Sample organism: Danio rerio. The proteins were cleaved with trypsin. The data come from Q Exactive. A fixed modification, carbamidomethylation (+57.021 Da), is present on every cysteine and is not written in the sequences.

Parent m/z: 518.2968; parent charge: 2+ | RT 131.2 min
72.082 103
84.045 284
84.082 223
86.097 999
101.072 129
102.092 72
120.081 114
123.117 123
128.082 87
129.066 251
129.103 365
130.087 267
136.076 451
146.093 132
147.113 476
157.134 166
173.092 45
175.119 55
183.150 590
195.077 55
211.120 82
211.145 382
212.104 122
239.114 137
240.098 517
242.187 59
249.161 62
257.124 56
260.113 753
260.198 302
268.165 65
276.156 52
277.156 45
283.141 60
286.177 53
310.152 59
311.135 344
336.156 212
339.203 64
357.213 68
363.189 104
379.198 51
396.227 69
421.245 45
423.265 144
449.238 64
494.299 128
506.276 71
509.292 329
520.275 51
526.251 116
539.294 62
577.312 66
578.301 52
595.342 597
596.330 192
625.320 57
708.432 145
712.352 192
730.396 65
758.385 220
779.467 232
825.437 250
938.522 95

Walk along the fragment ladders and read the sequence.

Precursor m/z 518.2968 at 2+ works out to 1034.579 Da neutral mass.

The y series is read from the C-terminus and starts from water plus a proton (19.018):
y1 147.113: +128.095 = K
y2 260.198: +113.085 = L/I
y3 423.265: +163.067 = Y
y4 494.299: +71.034 = A
y5 595.342: +101.043 = T
y6 708.432: +113.090 = L/I
y7 779.467: +71.035 = A
Going from the last y ion to the whole peptide (MH+): 256.12 = a mass that would fit Q + Q

So far the sequence reads {256.12}ALTAYLK, with masses in place of the unread parts. Any L could be I.

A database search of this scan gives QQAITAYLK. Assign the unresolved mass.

256.12: QQ, 256.117 by calculation
Peptide mass: 1034.576 Da (calculated).

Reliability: confident
Assigned peaks:
84.045: imm. Q-NH3
84.082: imm. K-NH3
86.097: imm. L/I
101.072: a1
129.103: y1-H2O
130.087: y1-NH3
136.076: imm. Y
147.113: y1
173.092: internal TA
239.114: b2-H2O
240.098: b2-NH3
242.187: y2-H2O
249.161: internal YL-CO
257.124: b2
260.198: y2
268.165: internal AIT-H2O
277.156: internal YL
286.177: internal AIT
310.152: b3-H2O
311.135: b3-NH3
336.156: internal TAY
357.213: internal AITA
423.265: y3
449.238: internal ITAY
494.299: y4
509.292: p-H2O++
595.342: y5
708.432: y6
758.385: b7-H2O
779.467: y7